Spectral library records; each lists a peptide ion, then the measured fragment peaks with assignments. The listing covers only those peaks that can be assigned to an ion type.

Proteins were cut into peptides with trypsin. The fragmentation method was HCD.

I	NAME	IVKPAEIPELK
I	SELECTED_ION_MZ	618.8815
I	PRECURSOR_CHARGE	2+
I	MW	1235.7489
{102.055, 0.03} imm E
{129.103, 1.00} y1-H2O
{130.087, 0.06} y1-NH3
{147.113, 0.08} y1
{169.097, 0.03} internal-PA
{185.165, 0.22} a2
{213.160, 0.05} b2
{226.155, 0.02} internal-KP
{227.103, 0.06} internal-PE
{228.171, 0.09} internal-VK
{242.187, 0.03} y2-H2O
{260.197, 0.18} y2
{298.140, 0.11} internal-PAE
{340.187, 0.07} internal-EIP
{400.231, 0.02} y7 2+
{411.224, 0.10} internal-PAEI
{448.758, 0.06} y8 2+
{468.283, 0.03} y4-H2O
{486.293, 0.46} y4
{512.806, 0.07} y9 2+
{599.377, 0.07} y5
{637.320, 0.05} internal-PAEIPE
{728.419, 0.04} y6
{799.458, 0.07} y7
{878.501, 0.03} y8-H2O
{896.509, 0.53} y8
{1024.605, 0.08} y9
$$$$
Assignment confidence: secure